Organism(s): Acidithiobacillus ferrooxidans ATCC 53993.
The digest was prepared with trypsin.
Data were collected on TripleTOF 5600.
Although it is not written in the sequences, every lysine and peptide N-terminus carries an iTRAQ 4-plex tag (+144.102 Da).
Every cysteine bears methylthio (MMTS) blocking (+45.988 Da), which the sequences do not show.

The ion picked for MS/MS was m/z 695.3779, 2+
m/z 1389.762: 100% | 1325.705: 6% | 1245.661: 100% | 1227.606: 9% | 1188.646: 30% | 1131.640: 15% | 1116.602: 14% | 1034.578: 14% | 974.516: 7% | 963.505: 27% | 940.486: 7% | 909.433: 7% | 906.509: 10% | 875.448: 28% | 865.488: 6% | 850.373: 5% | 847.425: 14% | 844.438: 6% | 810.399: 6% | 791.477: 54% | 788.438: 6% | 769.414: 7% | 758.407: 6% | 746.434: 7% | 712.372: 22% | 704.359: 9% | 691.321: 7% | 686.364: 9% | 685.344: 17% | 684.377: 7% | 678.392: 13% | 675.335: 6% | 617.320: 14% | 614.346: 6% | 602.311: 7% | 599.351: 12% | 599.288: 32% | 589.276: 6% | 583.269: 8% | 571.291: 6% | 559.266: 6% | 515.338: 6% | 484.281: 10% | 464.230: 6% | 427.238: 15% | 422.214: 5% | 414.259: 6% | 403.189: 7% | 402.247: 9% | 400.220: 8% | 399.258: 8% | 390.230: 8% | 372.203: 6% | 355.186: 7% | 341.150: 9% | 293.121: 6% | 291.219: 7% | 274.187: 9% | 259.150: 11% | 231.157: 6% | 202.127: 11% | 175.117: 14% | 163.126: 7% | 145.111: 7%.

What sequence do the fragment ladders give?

The precursor m/z of 695.3779 at charge 2+ translates to a neutral mass of 1388.741 Da.

y ions, from the C-terminus, starting at water plus a proton (19.018):
y1 175.117: +156.099 = R
y2 274.187: +99.070 = V
y3 402.247: +128.060 = Q
y4 515.338: +113.091 = L/I
y5 678.392: +163.054 = Y
y6 791.477: +113.085 = L/I
y7 906.509: +115.032 = D
y 1034.578: +128.069 = possibly Q, or A + G (order not shown)
y 1188.646: +154.068 = possibly G + P (order not shown)
Remaining mass between the last y ion and MH+: 201.10 = G with the terminal +144.10

Start at 1.007 (a proton) and follow the b series from the N-terminus:
b1 202.127: +201.120 = G with the terminal +144.10
b2 259.150: +57.023 = G
b4 427.238: +168.088 = possibly A + P (order not shown)
b6 599.288: +172.050 = possibly D + G (order not shown)
b7 712.372: +113.084 = L/I
b8 875.448: +163.076 = Y
b10 1116.602: +241.154 = possibly L/I + Q (order not shown)
From the last b ion up to MH+ less water: 255.14 = residues left unassigned

The complement of y 1034.578 lies 97.03 from b 259.150: P
The complement of y 1034.578 lies 71.06 from b 427.238: A
The complement of y 906.509 lies 57.01 from b 427.238: G

GGPAGDLYIQVR, calculated mass 1388.753 Da, is the peptide that was matched. The mass differences alone cannot distinguish L from I.

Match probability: 99%
Marked peaks: {"145.111": "intact tag", "175.117": "y1", "202.127": "b1", "231.157": "a2", "259.150": "b2", "274.187": "y2", "402.247": "y3", "427.238": "b4", "515.338": "y4", "599.288": "b6", "678.392": "y5", "684.377": "a7", "712.372": "b7", "791.477": "y6", "875.448": "b8", "906.509": "y7", "1034.578": "y9", "1116.602": "b10", "1188.646": "y11", "1389.762": "parent"}